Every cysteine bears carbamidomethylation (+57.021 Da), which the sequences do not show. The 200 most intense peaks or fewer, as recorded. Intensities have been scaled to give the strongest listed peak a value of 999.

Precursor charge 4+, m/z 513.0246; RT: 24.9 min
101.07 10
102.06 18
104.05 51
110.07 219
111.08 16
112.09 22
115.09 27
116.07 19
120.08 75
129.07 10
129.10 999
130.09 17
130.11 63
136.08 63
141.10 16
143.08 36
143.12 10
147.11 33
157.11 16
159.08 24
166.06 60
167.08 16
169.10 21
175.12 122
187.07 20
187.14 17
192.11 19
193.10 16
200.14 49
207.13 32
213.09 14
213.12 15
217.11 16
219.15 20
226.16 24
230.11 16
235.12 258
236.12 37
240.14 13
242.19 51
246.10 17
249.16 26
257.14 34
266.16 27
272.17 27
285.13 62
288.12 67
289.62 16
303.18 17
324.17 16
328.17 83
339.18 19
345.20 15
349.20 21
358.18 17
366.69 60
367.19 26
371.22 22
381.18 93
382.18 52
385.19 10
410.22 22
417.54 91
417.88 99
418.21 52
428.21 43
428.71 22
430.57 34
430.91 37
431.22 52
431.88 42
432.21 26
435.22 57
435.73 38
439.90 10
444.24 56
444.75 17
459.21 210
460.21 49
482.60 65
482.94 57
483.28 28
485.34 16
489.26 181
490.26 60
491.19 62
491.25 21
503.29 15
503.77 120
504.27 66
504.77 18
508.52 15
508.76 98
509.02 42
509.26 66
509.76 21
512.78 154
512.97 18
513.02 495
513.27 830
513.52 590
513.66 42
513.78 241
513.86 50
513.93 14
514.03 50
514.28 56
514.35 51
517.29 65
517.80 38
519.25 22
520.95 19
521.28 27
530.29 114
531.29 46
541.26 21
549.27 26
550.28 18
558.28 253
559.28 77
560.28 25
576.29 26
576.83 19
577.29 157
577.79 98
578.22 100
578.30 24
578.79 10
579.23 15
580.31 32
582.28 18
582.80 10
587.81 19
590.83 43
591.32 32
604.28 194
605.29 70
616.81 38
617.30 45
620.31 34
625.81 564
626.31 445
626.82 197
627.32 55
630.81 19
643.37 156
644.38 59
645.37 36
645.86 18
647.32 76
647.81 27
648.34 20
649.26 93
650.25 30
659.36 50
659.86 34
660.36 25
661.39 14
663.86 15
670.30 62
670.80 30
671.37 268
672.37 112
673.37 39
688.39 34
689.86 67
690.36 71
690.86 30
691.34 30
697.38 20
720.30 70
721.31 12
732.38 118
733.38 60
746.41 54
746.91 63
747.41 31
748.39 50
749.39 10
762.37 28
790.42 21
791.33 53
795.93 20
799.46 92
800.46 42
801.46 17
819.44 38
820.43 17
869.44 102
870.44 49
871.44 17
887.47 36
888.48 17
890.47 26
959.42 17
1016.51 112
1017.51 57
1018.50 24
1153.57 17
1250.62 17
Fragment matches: y1 at 175.12, y2 at 303.18, y3 at 489.26, y4 at 604.28, y5 at 732.38, y5++ at 366.69, y6 at 869.44, y6++ at 435.22, y7 at 1016.51, y8 at 1153.57, y8++ at 577.29, y8+++ at 385.19, y9 at 1250.62, y9++ at 625.81, y9+++ at 417.54, y10++ at 689.86, y11++ at 746.41, y12++ at 795.93, b3 at 328.17, b4 at 459.21, b4++ at 230.11, b5 at 558.28, b6 at 671.37, b7 at 799.46, b9++ at 517.29, b9+++ at 345.20, b10++ at 590.83, b11++ at 659.36, b11+++ at 439.90, b12+++ at 482.60, b13+++ at 520.95, y1-H2O at 157.11, y5-NH3++ at 358.18, y9-H2O++ at 616.81, y9-NH3++ at 617.30, a4 at 431.22, a5 at 530.29, a6 at 643.37, prec-H2O++++ at 508.52, prec++++ at 513.02, int PH-CO at 207.13, int KP at 226.16, int PH at 235.12, int LK at 242.19, int HF-CO at 257.14, int HK at 266.16, int HF at 285.13, int PHF at 382.18, int PHFH at 519.25, int PHFHKD at 762.37, Imm-Q at 101.07, Imm-M at 104.05, Imm-H at 110.07, Imm-R-NH3 at 112.09, Imm-F at 120.08, Imm-H isotope at 111.08, int PH isotope at 236.12, y5++ isotope at 367.19, y9+++ isotope at 417.88, y9+++ 2nd isotope at 418.21, y6++ isotope at 435.73, b4 isotope at 460.21, b12+++ isotope at 482.94, b12+++ 2nd isotope at 483.28, y3 isotope at 490.26, prec++++ isotope at 513.27, prec++++ 2nd isotope at 513.52, prec++++ 3rd isotope at 513.78, b9++ isotope at 517.80, b13+++ isotope at 521.28, a5 isotope at 531.29, b5 isotope at 559.28, y8++ isotope at 577.79, b10++ isotope at 591.32, y4 isotope at 605.29, y9++ isotope at 626.31, y9++ 2nd isotope at 626.82, y9++ 3rd isotope at 627.32, a6 isotope at 644.38, b11++ isotope at 659.86, b11++ 2nd isotope at 660.36, b6 isotope at 672.37, y10++ isotope at 690.36, y10++ 2nd isotope at 690.86, y5 isotope at 733.38, y11++ isotope at 746.91, y11++ 2nd isotope at 747.41, b7 isotope at 800.46, b7 2nd isotope at 801.46, y6 isotope at 870.44, y6 2nd isotope at 871.44, y7 isotope at 1017.51, y7 2nd isotope at 1018.50
Potential peptides:
* RNGMVLKPHFHKDWQR: 0.99
Chemical formula: C92H141N31O21S
Precursor mass error: +2.6 ppm
Explained intensity: 66%
Cleavages seen: 13 of 15

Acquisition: The sample under study is from Homo sapiens. Sample conditions: strain: HEK293T; medium: DMEM with 10% fetal calf serum and 2 mM glutamine; method: Q Exactive, HCD, label-free. Fragment ions were generated by HCD.